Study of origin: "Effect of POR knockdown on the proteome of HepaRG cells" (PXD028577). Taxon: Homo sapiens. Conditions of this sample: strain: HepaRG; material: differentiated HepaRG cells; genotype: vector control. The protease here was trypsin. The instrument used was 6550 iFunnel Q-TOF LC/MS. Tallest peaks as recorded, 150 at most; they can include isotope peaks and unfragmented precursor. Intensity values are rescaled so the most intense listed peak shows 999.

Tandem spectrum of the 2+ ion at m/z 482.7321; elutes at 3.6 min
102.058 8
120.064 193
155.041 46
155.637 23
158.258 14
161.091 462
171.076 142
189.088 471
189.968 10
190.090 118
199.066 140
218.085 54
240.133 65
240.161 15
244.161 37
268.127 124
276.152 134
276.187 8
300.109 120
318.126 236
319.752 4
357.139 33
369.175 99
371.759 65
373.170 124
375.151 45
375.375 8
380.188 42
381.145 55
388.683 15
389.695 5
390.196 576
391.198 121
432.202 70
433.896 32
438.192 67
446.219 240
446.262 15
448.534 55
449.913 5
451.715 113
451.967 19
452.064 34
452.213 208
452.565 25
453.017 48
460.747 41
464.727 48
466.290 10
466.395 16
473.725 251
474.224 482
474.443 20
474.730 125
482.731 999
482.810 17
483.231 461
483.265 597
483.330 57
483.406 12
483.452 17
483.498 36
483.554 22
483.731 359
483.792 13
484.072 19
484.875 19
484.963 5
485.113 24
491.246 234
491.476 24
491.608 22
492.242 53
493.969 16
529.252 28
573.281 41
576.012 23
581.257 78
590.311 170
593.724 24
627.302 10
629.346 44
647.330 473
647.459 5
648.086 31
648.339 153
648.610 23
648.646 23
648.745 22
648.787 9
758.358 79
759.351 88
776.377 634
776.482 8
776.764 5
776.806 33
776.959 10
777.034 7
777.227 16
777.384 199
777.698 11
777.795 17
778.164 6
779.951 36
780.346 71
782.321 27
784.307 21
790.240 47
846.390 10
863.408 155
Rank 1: TSEGVTNEK
ID confidence: very high, 99%
Next best: n/a
Mods: none; Chemical formula: C38H65N11O18; Theoretical neutral mass: 963.4509 Da; Precursor mass error: -1.3 ppm; Intensity explained: 63%; Bonds covered: 7 of 8; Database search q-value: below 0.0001; Species: Homo sapiens; Measured neutral mass: 963.450 Da
Peak annotations: {"276.152": "y2", "390.196": "y3", "491.246": "y4", "590.311": "y5", "647.330": "y6", "776.377": "y7", "863.408": "y8", "432.202": "y8++", "189.088": "b2", "318.126": "b3", "375.151": "b4", "474.224": "b5", "373.170": "y3-NH3", "573.281": "y5-NH3", "758.358": "y7-H2O", "759.351": "y7-NH3", "846.390": "y8-NH3", "171.076": "b2-H2O", "357.139": "b4-H2O", "161.091": "a2", "446.219": "a5", "473.725": "prec-H2O++", "482.731": "prec++", "190.090": "b2 isotope", "391.198": "y3 isotope", "483.231": "prec++ isotope", "648.339": "y6 isotope"}